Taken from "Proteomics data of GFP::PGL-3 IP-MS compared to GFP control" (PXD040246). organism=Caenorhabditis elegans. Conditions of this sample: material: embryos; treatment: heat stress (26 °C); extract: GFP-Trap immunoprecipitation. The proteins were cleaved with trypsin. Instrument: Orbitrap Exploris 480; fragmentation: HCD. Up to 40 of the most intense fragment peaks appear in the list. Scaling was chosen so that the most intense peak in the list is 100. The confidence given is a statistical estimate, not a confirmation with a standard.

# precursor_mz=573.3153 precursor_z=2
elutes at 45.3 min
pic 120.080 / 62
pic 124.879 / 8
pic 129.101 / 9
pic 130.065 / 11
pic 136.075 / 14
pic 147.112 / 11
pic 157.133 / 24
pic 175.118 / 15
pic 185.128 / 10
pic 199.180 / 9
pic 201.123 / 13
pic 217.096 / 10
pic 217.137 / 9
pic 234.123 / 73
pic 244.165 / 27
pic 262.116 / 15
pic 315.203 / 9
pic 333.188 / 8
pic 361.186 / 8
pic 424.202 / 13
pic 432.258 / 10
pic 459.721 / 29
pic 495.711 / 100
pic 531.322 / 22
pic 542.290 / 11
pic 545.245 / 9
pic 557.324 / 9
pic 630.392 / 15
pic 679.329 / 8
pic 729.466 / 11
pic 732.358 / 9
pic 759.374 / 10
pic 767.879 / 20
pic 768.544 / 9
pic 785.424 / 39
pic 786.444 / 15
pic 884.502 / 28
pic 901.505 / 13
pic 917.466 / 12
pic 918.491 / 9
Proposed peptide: NFVDIELAPK (confidence 99%)
Mods: none
Chemical formula: C53H84N12O16
Monoisotopic mass: 1144.6128 Da
Mass error: +2.8 ppm
Explained intensity: 40%
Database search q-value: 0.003
From protein: TUG ubiquitin-like domain-containing protein (asps-1, Q17425)
Position in protein: 477-486
Marked peaks: 120.080 (immonium F), 129.101 (y_1-H2O), 147.112 (y_1), 234.123 (a_2), 244.165 (y_2), 262.116 (b_2), 315.203 (y_3), 333.188 (a_3), 361.186 (b_3), 557.324 (y_5), 785.424 (y_7), 884.502 (y_8)